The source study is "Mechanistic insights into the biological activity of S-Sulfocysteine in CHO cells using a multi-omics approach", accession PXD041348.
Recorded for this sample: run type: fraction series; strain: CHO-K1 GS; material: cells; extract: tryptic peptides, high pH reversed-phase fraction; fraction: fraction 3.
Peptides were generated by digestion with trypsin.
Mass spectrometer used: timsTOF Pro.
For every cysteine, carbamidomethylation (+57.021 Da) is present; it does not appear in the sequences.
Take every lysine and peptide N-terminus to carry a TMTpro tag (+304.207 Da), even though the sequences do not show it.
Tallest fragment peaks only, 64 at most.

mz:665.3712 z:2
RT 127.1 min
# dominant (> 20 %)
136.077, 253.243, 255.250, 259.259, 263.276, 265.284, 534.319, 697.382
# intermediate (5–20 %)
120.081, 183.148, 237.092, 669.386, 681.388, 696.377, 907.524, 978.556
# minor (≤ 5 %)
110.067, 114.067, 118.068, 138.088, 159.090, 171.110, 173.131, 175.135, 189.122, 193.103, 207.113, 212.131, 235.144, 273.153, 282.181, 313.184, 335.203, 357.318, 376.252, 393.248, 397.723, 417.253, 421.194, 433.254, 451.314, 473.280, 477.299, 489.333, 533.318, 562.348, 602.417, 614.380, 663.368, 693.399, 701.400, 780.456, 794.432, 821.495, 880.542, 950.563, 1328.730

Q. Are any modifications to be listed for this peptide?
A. No, none to report.

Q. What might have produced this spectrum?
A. ATGYPLAYVA
ID confidence: firm

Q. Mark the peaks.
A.
136.08 imm(Y)
189.12 y(2)+
282.18 int(PLA)
376.25 b(1)+
477.30 b(2)+
534.32 b(3)+
669.39 a(4)+
697.38 b(4)+
794.43 b(5)+
907.52 b(6)+
950.56 a(7)+
978.56 b(7)+

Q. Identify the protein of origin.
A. Multifunctional protein CAD (Cad, A0A9J7GDP4), residues 697 to 706; it is shared, with other genes numbering 1.